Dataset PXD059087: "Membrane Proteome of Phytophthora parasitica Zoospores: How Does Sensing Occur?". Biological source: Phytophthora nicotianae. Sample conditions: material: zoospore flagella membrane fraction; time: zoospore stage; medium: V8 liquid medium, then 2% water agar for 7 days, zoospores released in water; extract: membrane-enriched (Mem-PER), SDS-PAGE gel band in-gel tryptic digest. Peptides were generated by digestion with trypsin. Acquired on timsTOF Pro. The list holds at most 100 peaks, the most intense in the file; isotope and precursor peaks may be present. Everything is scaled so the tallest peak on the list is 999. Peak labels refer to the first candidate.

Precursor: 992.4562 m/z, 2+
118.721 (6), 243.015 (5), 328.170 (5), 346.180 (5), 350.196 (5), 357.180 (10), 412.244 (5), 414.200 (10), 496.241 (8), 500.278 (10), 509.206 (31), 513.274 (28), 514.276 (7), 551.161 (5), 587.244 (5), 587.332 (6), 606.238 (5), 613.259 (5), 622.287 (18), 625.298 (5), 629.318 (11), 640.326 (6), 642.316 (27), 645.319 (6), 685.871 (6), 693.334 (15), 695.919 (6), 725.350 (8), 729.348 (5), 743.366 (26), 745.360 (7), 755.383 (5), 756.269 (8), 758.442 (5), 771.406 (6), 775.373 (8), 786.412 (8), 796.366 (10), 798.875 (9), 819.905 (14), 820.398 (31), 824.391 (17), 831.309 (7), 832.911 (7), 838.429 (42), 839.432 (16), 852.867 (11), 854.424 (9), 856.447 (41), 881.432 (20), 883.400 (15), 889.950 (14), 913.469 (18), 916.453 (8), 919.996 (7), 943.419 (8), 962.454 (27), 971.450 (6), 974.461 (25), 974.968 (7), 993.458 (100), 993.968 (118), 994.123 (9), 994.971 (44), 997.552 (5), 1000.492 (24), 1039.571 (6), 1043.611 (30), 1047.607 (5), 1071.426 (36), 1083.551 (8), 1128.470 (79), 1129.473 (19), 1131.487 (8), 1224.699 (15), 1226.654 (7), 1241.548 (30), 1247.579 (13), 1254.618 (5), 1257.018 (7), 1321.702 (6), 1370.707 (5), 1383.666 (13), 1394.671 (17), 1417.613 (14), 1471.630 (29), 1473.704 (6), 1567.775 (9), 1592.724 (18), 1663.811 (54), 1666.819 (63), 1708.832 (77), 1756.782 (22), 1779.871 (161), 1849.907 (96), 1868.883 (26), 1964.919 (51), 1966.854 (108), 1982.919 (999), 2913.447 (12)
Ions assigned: 509.206 y4+, 622.287 y5+, 1071.426 y9+, 1128.470 y10+, 1241.548 y11+, 1471.630 y13+, 1756.782 y16+, 357.180 b3+, 414.200 b4+, 513.274 b5+, 642.316 b6+, 743.366 b7+, 856.447 b8+, 913.469 b9+, 1000.492 b10+, 496.241 b5-NH3+, 625.298 b6-NH3+, 725.350 b7-H2O+, 838.429 b8-H2O+, 1083.551 b11-H2O+, 514.276 b5+ iso1, 839.432 b8-H2O+ iso1, 1129.473 y10+ iso1
Interpretation: NLEGVETLGSTSC(+71.04)IC(+57.02)SDK
Reliability: 70%